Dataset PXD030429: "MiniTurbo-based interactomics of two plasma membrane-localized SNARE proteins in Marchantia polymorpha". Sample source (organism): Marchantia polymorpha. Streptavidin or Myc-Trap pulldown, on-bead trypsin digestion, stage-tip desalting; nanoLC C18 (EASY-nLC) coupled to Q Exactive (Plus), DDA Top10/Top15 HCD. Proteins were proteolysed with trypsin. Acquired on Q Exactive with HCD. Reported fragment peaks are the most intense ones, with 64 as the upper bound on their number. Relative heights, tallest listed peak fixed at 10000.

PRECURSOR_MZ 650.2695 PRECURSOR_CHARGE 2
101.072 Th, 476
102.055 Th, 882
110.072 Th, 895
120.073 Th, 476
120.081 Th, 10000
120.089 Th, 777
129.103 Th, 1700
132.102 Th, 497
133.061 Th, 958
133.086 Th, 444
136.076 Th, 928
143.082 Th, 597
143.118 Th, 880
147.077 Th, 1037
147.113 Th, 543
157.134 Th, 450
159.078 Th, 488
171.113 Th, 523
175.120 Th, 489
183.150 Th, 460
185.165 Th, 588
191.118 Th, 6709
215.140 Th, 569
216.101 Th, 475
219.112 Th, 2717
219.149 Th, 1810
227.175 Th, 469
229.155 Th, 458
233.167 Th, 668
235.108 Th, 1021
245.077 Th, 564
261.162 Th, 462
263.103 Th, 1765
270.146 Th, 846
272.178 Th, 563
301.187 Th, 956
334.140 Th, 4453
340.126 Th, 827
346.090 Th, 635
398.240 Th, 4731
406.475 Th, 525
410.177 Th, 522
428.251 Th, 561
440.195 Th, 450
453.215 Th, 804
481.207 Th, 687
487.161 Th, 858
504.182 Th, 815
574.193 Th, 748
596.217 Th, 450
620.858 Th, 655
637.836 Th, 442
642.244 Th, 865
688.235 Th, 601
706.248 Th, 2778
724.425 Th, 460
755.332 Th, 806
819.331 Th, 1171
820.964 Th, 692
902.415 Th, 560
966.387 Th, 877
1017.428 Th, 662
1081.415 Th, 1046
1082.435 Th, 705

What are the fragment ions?
y1 +N (133.061), y4 +HM[Oxidation]S (504.182), y6 +SD (706.248), y7 +I (819.331), y8 +F (966.387), y9 +D (1081.415), b2 +AF (219.112), b3 +D (334.140), b4 +F (481.207), y4-NH3 (487.161), y6-CH4SO (642.244), y6-H2O (688.235), y7-CH4SO (755.332), y9-CH4SO (1017.428), a2 (191.118), a4 (453.215), FD-CO internal (235.108), FD internal (263.103), SDH internal (340.126), immonium H (110.072), immonium F (120.081)

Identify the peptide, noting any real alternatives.
AFDFISDHM[Oxidation]SN
Match probability: 99%